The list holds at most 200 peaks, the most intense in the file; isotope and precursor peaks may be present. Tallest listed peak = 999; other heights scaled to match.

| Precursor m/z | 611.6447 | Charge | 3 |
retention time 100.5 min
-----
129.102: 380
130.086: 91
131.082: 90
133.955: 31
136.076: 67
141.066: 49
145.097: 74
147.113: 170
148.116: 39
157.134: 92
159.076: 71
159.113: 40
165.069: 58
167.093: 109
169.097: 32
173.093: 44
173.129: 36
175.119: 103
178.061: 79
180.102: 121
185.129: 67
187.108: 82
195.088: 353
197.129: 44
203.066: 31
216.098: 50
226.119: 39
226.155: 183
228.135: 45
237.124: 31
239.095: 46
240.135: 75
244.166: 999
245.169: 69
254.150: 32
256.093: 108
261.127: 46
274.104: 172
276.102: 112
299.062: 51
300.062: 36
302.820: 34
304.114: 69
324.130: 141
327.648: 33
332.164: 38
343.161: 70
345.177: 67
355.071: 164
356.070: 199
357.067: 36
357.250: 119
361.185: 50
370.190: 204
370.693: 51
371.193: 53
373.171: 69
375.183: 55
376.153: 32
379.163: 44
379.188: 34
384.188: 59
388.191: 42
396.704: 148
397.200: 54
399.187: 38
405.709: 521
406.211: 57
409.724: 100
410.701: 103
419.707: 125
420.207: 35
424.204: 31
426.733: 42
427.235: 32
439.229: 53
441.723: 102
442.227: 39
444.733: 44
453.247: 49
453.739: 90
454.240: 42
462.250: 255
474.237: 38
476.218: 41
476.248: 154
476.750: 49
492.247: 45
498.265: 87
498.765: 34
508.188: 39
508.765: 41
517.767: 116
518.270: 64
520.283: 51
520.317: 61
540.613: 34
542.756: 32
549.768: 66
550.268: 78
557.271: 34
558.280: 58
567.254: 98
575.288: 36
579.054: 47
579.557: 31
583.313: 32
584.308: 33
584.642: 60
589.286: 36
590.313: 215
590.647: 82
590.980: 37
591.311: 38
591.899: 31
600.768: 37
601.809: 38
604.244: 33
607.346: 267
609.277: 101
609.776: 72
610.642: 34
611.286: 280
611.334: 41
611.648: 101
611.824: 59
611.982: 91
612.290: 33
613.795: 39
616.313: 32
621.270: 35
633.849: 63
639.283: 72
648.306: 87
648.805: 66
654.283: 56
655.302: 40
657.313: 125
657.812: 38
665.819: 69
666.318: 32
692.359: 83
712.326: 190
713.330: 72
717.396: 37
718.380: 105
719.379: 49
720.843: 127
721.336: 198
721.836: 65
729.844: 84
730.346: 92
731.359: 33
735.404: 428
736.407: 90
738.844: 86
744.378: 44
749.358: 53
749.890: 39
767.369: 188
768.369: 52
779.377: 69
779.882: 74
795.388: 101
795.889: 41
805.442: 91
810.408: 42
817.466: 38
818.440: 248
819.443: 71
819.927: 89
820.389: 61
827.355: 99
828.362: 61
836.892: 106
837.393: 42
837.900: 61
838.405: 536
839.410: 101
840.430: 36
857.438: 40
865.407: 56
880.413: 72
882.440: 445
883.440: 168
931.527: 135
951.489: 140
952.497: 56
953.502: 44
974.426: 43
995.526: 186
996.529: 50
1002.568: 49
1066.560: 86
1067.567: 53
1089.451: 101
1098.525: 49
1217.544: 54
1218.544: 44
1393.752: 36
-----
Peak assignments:
129.10  y1-H2O
130.09  y1-NH3
136.08  immonium Y
147.11  y1
148.12  y1 iso1
157.13  internal LA-CO
167.09  a2
185.13  internal LA
195.09  b2
203.07  internal DS
216.10  internal QS
226.16  y2-H2O
244.17  y2
245.17  y2 iso1
261.13  internal LM[+15.9949]
276.10  internal M[+15.9949]Q
324.13  b3
327.65  b6++
332.16  internal ALM[+15.9949]
357.25  y3
373.17  internal EKD
375.18  b7-H2O++
379.16  internal QSY
384.19  b7++
409.72  y7-CH4SO++
410.70  b8-H2O++
419.71  b8++
420.21  b8++ iso1
441.72  y7++
442.23  y7++ iso1
476.22  internal LM[+15.9949]QS
476.25  b9++
476.75  b9++ iso1
492.25  internal QSYL
498.27  y8++
498.77  y8++ iso1
520.32  y4
549.77  b10++
550.27  b10++ iso1
567.25  b5
590.31  y5-NH3
591.31  y5-NH3 iso1
607.35  y5
611.65  precursor+++
611.98  precursor+++ iso1
613.80  b11++
648.31  b12-H2O++
648.81  b12-H2O++ iso1
654.28  b6
657.31  b12++
657.81  b12++ iso1
717.40  y6-H2O
718.38  y6-NH3
719.38  y6-NH3 iso1
729.84  b13-H2O++
730.35  b13-H2O++ iso1
735.40  y6
736.41  y6 iso1
738.84  b13++
749.36  b7-H2O
767.37  b7
768.37  b7 iso1
795.39  b14++
795.89  b14++ iso1
810.41  a8
818.44  y7-CH4SO
819.44  y7-CH4SO iso1
819.93  y14++
820.39  b8-H2O
838.41  b8
839.41  b8 iso1
865.41  y7-NH3
882.44  y7
883.44  y7 iso1
931.53  y8-CH4SO
951.49  b9
952.50  b9 iso1
953.50  b9 iso2
995.53  y8
996.53  y8 iso1
1002.57  y9-CH4SO
1066.56  y9
1067.57  y9 iso1
1098.53  b10
Proposed peptide: GHEKDSLALM[+15.9949]QSYLPK
Conf.: 0.99
Monoisotopic mass: 1831.9138 Da; Precursor error: -0.9 ppm; Backbone bonds with an ion: 13 of 15; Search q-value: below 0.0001; From protein: 26S proteasome non-ATPase regulatory subunit 1 (Rpn2, Q9V3P6); Residues: 429-444; Protein's organism: Drosophila melanogaster; Measured neutral mass: 1831.912 Da

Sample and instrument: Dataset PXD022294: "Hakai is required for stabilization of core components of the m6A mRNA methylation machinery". Species of origin: Drosophila melanogaster. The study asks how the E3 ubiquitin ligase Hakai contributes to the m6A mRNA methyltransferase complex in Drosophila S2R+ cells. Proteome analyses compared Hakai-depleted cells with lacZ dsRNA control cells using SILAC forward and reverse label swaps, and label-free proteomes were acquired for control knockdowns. Conditions of this sample: strain: S2R+; material: cells; genotype: control knockdown (lacZ dsRNA). The proteins had been digested by trypsin. The measurements used Q Exactive Plus as the mass spectrometer and HCD for fragmentation.